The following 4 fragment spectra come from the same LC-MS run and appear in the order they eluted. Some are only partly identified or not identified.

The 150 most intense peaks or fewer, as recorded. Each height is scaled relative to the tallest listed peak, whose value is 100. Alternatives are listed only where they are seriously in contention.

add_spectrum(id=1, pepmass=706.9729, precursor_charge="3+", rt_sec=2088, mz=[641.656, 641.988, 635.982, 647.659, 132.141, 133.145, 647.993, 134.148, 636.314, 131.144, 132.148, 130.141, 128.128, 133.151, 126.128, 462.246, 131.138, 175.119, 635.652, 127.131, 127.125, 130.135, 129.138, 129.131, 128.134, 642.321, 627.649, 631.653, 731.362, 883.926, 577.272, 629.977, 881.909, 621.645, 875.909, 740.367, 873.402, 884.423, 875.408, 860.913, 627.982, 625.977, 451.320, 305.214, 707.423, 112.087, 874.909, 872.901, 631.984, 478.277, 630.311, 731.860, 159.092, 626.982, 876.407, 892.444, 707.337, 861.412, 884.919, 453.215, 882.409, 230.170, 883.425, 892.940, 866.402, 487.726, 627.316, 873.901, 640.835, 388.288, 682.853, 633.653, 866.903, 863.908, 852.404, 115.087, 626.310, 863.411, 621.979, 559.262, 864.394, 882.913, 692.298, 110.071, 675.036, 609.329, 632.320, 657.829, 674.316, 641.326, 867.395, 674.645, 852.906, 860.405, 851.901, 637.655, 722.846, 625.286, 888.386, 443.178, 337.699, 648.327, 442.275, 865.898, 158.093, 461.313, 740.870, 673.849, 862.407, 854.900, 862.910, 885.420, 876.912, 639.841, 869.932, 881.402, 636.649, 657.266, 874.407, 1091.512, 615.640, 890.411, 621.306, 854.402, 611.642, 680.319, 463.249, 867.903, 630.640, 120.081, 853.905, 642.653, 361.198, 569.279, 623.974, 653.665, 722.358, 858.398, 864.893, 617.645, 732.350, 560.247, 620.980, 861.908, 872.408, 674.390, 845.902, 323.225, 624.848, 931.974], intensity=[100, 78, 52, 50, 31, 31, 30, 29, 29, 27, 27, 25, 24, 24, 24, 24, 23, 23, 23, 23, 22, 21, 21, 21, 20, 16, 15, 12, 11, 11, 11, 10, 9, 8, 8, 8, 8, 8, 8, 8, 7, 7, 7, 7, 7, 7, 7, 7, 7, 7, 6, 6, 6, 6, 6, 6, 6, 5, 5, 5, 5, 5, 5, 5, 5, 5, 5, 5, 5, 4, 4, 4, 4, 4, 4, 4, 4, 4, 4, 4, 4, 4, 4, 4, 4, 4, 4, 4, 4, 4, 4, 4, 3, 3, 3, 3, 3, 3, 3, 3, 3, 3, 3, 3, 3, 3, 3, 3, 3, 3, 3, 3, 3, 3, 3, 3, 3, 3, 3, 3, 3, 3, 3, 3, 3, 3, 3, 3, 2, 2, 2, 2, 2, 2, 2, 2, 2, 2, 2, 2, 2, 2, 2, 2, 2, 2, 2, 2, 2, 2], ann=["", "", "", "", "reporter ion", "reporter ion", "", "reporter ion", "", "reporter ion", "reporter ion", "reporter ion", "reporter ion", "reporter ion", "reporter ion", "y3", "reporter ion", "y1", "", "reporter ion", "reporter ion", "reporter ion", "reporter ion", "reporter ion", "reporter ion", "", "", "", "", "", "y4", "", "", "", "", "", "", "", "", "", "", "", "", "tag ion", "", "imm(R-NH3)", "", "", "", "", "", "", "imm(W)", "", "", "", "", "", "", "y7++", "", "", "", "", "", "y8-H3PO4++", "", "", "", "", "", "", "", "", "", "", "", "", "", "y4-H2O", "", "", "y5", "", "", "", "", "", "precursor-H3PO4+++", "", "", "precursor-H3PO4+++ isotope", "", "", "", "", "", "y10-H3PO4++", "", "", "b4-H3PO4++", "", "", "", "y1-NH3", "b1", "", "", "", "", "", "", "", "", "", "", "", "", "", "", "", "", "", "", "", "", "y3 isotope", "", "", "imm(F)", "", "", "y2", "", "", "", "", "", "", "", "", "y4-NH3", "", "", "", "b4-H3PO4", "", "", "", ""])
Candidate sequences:
1. (tmtpro)-RGSS(ph)FQS(ph)GRDDTWR (65%)
2. (tmtpro)-RGS(ph)SFQS(ph)GRDDTWR (35%)
The fragments leave the site open.
Protein: Exocyst complex component 2 (EXOC2, Q96KP1)

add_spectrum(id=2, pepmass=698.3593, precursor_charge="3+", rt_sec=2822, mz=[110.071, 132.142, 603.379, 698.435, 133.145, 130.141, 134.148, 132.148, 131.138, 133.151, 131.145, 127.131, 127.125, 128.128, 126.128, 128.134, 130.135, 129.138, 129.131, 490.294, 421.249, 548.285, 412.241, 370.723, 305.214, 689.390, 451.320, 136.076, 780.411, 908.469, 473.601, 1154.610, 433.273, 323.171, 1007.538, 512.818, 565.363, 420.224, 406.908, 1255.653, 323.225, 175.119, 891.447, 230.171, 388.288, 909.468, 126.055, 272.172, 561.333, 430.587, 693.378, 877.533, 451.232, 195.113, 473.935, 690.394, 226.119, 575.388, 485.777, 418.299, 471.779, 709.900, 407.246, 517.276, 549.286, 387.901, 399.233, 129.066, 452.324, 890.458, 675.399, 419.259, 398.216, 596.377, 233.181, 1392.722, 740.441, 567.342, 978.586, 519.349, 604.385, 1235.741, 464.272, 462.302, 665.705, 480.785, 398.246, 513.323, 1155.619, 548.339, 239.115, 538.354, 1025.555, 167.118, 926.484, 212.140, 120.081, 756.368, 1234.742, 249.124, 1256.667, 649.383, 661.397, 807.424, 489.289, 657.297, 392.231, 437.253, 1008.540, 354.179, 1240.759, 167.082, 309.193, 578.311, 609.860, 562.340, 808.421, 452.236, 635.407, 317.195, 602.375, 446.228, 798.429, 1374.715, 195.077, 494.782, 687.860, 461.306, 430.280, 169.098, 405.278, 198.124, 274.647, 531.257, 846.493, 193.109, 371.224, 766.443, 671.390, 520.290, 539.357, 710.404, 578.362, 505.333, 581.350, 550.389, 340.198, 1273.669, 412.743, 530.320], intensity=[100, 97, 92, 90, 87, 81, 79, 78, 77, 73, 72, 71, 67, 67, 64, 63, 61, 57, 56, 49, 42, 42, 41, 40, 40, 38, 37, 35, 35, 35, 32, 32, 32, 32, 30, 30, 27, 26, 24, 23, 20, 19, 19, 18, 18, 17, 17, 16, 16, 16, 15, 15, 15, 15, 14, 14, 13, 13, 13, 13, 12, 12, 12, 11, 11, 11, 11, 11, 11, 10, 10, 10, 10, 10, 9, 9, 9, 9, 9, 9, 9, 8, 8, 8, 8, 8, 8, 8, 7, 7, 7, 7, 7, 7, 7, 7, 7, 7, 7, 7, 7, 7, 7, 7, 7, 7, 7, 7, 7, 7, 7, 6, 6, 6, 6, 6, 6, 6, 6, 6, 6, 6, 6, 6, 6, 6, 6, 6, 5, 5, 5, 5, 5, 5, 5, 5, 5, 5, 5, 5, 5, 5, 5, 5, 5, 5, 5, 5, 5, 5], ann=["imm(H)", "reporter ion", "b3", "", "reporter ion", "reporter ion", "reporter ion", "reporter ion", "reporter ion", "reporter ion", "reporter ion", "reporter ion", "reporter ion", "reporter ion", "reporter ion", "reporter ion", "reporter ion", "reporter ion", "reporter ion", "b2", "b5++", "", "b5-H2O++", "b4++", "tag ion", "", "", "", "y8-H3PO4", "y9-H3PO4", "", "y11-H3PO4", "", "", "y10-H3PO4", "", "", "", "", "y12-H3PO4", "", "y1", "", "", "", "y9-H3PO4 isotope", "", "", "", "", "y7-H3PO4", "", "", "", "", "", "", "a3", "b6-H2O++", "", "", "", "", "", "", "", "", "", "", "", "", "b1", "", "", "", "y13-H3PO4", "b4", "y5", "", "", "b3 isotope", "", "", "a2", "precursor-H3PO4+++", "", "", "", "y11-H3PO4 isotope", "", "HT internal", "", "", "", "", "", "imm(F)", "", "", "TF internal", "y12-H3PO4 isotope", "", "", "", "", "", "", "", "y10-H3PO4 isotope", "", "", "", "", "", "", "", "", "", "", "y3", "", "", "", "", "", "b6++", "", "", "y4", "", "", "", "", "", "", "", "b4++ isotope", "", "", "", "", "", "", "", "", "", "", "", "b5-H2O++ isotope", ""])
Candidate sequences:
1. (tmtpro)-NAIHTFVQSGS(ph)HLAAR (85%)
2. (tmtpro)-NAIHT(ph)FVQSGSHLAAR (10%)
3. (tmtpro)-NAIHTFVQS(ph)GSHLAAR (5%)
The fragments leave the site open.
Protein: Catalase (CAT, P04040)

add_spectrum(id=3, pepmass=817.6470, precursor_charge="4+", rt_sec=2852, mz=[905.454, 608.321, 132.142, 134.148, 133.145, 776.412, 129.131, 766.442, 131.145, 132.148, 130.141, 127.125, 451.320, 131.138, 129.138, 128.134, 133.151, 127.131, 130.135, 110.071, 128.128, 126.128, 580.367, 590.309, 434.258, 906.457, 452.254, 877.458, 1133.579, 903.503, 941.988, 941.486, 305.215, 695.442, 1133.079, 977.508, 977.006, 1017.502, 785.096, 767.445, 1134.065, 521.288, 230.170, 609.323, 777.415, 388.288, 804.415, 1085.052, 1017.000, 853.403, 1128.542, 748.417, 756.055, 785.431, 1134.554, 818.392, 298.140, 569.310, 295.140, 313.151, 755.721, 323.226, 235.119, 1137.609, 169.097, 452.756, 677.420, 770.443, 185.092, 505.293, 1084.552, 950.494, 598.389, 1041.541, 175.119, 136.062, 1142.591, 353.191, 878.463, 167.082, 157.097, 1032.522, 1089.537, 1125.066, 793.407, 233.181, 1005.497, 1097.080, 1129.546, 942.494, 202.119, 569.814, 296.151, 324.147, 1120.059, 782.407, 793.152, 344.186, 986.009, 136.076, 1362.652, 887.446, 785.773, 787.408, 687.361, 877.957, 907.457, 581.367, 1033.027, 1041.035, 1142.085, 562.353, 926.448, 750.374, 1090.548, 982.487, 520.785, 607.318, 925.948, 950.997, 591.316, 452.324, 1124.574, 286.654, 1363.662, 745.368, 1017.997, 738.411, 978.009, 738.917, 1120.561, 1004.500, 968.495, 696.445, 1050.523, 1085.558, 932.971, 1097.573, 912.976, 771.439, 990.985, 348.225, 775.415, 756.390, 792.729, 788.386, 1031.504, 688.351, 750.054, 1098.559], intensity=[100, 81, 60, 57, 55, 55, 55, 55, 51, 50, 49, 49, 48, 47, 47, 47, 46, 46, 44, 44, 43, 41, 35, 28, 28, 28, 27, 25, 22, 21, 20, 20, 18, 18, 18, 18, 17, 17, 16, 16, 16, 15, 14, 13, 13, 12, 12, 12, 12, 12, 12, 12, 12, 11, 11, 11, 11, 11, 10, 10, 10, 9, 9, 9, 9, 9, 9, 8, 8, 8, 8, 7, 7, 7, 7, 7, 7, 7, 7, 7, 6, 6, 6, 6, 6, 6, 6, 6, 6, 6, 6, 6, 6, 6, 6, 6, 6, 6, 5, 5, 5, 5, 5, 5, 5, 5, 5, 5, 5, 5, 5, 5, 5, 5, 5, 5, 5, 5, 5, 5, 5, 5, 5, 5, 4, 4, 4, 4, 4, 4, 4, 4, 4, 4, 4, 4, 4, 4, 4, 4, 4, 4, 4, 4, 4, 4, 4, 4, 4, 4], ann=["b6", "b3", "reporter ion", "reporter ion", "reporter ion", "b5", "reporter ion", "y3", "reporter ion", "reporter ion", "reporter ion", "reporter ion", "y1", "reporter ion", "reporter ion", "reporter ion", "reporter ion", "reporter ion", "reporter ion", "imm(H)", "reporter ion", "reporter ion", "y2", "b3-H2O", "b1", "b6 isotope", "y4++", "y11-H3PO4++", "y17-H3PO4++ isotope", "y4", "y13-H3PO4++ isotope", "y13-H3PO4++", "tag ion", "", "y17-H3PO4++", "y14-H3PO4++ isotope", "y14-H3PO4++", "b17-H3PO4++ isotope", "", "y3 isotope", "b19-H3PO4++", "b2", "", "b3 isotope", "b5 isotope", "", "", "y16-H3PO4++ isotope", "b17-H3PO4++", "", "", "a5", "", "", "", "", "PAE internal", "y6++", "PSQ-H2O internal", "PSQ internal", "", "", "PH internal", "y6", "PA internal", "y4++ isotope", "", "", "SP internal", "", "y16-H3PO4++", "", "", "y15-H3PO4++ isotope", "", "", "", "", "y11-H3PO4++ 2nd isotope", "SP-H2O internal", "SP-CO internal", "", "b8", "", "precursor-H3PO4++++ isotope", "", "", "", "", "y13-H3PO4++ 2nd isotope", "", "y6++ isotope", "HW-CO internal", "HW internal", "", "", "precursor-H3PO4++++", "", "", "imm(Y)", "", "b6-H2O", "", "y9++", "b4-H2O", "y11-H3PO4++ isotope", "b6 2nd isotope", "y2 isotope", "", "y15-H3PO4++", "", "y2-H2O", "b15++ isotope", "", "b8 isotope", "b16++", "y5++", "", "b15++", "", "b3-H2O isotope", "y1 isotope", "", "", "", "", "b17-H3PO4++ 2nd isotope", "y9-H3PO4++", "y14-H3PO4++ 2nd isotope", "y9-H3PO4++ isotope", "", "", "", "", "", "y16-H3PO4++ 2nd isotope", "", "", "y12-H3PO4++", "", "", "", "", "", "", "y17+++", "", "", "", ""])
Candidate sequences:
1. (tmtpro)-ESSPAEPSQAGAYDRLS(ph)PHHWEK(tmtpro) (99%)
Protein: Zinc finger protein 174 (ZNF174, Q15697)

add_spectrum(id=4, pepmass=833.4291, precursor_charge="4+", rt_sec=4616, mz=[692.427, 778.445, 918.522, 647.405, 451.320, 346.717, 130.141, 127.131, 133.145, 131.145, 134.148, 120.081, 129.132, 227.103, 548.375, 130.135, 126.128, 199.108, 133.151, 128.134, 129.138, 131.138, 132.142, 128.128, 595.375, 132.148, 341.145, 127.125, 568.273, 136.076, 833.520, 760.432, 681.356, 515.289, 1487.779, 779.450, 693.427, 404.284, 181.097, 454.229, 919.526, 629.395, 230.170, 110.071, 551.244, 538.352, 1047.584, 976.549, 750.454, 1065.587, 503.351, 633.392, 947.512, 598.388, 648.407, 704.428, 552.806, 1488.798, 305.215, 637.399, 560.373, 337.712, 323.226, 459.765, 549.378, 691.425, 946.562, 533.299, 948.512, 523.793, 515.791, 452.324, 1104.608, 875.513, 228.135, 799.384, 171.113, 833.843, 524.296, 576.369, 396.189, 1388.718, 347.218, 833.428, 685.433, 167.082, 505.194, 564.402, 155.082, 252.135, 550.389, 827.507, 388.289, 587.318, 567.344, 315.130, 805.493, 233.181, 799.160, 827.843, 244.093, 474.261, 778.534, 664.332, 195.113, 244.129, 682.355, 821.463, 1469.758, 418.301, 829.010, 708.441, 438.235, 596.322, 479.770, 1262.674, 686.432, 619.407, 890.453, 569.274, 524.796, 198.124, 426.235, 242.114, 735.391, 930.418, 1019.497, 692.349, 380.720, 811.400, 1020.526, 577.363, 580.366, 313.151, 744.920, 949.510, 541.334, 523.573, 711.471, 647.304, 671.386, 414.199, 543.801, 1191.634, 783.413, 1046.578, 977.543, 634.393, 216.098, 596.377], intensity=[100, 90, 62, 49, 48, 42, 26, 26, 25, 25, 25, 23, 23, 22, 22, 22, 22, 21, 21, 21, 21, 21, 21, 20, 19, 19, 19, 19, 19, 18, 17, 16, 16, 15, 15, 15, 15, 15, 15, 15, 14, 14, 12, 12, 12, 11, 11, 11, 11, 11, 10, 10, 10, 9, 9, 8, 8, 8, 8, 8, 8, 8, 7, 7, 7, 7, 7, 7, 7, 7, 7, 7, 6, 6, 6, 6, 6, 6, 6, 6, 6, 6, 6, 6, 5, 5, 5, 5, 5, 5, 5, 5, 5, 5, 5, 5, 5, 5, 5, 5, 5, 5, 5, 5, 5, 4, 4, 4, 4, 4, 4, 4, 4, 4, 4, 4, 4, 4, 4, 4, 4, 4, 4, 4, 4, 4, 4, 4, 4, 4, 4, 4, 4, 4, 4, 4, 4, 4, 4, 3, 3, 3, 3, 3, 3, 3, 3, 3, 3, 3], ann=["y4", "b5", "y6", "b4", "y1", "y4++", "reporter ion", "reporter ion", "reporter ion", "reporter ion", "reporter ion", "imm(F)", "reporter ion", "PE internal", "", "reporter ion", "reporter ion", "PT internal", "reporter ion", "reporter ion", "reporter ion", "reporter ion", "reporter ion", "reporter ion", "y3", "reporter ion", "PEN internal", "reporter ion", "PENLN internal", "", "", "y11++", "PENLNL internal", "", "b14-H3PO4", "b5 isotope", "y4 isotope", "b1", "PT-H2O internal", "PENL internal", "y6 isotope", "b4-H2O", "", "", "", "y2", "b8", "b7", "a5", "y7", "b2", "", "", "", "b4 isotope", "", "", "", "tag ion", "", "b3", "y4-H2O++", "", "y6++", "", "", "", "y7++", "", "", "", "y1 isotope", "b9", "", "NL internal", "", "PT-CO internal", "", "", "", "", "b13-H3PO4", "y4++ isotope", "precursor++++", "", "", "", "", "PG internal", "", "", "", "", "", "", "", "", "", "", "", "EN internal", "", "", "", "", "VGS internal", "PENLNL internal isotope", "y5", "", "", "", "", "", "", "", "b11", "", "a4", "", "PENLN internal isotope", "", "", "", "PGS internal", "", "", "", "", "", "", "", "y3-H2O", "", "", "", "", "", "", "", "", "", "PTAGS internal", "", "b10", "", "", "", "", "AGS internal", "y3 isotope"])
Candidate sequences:
1. (tmtpro)-VVGSMPTAGSAGS(ph)VPENLNLFPEPGSK(tmtpro) (90%)
2. (tmtpro)-VVGSMPTAGS(ph)AGSVPENLNLFPEPGSK(tmtpro) (5%)
The fragments leave the site open.
Protein: Stromal membrane-associated protein 2 (SMAP2, Q8WU79)

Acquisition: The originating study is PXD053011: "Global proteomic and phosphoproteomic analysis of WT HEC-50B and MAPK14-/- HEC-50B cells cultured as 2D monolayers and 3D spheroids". This sample is of Homo sapiens origin. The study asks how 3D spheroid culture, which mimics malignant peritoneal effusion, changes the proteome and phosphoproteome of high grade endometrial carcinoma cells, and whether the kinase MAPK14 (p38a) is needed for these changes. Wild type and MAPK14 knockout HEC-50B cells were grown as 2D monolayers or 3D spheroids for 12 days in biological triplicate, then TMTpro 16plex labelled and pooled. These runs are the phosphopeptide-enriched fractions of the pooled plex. The digesting enzyme was trypsin. The fragmentation method was HCD, and the measurements were made on Orbitrap Exploris 480.